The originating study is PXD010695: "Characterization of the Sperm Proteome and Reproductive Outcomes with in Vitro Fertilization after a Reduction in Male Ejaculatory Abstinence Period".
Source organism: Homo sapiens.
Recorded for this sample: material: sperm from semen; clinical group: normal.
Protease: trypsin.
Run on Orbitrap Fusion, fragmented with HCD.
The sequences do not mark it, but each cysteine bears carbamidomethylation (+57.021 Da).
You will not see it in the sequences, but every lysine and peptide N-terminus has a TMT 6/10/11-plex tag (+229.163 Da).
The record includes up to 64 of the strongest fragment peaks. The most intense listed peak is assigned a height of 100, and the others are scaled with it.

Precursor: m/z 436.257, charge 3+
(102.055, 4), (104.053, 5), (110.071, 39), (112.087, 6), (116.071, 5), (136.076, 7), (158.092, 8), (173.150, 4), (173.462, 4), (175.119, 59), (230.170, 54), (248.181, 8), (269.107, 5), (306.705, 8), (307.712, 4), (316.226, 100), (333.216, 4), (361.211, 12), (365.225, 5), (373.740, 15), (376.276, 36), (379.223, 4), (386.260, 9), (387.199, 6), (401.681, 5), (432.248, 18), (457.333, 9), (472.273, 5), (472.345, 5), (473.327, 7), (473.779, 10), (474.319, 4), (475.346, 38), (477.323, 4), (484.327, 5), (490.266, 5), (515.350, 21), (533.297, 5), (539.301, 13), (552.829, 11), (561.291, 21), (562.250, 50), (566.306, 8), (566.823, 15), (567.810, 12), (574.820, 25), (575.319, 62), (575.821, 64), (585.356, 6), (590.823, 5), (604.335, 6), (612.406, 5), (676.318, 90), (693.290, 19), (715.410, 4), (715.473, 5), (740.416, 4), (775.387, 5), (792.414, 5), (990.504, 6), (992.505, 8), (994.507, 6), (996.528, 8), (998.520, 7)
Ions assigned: 175.119 is y1, 316.226 is y3^2, 373.740 is y4^2, 473.779 is y6^2, 361.211 is b1, 432.248 is b2, 561.291 is b3, 676.318 is b4, 775.387 is b5, 566.823 is b6^2, 158.092 is y1-NH3, 515.350 is y2-NH3, 307.712 is y3-NH3^2, 365.225 is y4-NH3^2, 333.216 is a1, 533.297 is a3, 102.055 is imm. E, 104.053 is imm. M, 112.087 is imm. R-NH3, 230.170 is cleaved tag
Assignment: MAEDVKR - secure
Matched intensity: 45%; Backbone bonds with an ion: 6 of 6; Taxon: Homo sapiens; Neutral mass: 1305.749 Da; Order not fixed by the main ion series: none